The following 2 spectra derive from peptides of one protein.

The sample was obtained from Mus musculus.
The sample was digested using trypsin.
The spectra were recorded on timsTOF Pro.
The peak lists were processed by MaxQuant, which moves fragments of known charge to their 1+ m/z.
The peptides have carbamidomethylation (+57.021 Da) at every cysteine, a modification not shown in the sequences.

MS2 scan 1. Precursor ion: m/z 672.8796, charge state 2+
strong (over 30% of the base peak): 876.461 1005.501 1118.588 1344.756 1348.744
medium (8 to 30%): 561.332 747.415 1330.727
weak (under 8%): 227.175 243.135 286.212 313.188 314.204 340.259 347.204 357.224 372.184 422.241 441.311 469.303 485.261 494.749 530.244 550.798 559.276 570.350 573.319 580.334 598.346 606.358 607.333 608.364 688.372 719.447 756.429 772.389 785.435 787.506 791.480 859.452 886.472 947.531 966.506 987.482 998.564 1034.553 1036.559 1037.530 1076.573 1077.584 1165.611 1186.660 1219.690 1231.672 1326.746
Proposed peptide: ILIEEWK(hib)TAR
Posterior probability: 90%
Fragment assignments:
227.18 → b2
243.14 → internal IE
340.26 → b3
347.20 → y3
441.31 → a4
469.30 → b4
485.26 → internal LIEE
561.33 → y4
570.35 → a5
580.33 → b5-H2O
598.35 → b5
607.33 → y9-H2O(2+)
747.42 → y5
876.46 → y6
987.48 → y7-H2O
998.56 → b7
1005.50 → y7
1118.59 → y8
1231.67 → y9
1344.76 → precursor

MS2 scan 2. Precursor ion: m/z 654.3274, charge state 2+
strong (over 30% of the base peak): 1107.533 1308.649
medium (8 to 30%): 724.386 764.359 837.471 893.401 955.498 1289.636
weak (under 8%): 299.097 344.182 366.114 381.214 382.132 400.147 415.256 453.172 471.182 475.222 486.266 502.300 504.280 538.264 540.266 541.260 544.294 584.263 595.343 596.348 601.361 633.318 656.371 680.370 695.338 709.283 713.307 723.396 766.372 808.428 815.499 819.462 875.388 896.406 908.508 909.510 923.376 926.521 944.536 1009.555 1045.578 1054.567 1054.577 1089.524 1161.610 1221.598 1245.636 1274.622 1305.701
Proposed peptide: SLK(hib)EMEESIR
Posterior probability: 90%
Fragment assignments:
415.26 → b3
475.22 → internal K(hib)EM
486.27 → y4-H2O
504.28 → y4
544.29 → b4
633.32 → y5
764.36 → y6
875.39 → y7-H2O
893.40 → y7
1089.52 → y8-H2O
1107.53 → y8

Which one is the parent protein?
Glucosidase 2 subunit beta (Prkcsh, O08795).

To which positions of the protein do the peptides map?
ILIEEWKTAR (143-152), SLKEMEESIR (376-385).

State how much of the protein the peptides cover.
Residue count: 20 covered of 521 total (4%).